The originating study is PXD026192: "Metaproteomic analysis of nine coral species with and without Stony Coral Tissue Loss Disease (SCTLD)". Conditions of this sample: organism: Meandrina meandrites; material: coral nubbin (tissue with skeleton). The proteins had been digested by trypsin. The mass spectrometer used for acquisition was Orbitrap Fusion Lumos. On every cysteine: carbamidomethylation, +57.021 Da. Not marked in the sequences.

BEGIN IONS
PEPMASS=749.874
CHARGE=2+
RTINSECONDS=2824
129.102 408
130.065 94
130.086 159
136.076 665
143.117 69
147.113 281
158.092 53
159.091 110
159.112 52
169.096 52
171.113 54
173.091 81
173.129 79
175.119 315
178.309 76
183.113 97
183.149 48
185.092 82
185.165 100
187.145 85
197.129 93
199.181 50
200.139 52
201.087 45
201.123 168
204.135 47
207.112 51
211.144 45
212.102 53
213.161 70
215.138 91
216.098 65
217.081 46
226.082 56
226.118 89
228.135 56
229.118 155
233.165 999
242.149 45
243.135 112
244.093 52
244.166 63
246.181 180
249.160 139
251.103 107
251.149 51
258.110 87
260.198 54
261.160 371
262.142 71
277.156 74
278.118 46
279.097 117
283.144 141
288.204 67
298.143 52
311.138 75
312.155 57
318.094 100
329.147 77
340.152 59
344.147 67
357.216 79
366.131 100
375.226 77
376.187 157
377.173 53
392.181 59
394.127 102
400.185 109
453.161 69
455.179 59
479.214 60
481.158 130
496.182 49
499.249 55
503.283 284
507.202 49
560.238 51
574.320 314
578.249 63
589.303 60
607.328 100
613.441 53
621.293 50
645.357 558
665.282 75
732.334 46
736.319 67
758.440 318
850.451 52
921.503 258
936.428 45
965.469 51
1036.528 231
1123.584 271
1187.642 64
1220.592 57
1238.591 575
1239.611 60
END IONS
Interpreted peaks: none
Rank 1: no confident match